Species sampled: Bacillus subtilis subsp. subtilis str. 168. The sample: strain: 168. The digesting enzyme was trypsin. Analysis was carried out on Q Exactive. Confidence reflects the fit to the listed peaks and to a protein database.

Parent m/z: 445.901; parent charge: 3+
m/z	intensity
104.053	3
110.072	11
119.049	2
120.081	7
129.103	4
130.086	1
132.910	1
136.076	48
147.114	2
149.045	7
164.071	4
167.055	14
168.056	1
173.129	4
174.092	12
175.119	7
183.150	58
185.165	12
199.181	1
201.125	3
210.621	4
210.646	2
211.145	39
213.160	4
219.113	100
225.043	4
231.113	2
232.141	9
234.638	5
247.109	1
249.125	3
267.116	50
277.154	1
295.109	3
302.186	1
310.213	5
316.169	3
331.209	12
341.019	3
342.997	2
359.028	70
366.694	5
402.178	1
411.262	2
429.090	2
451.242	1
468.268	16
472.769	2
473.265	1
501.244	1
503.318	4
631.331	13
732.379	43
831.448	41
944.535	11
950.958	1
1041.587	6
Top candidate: YMPLVTYHVGR
Match probability: 99%
Elemental formula: C62H94N16O15S | Calculated monoisotopic mass: 1334.6805 Da | Explained intensity: 62% | Bond coverage: 9 of 10 | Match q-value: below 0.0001 | Protein match: RNA polymerase sigma-D factor (sigD, P10726) | Protein positions: 31-41 | Organism: Bacillus subtilis | Neutral mass: 1334.681 Da | Order taken from the database: Y1-M2
Peak identities:
175.119  y1
232.141  y2
331.209  y3
468.268  y4
234.638  y4(2+)
631.331  y5
316.169  y5(2+)
732.379  y6
366.694  y6(2+)
831.448  y7
944.535  y8
472.769  y8(2+)
1041.587  y9
295.109  b2
451.242  y4-NH3
267.116  a2
173.129  internal-VT-CO
183.150  internal-PL-CO
185.165  internal-LV-CO
201.125  internal-VT
211.145  internal-PL
213.160  internal-LV
310.213  internal-PLV
402.178  internal-TYH
411.262  internal-PLVT
501.244  internal-VTYH
104.053  Imm-M
110.072  Imm-H
136.076  Imm-Y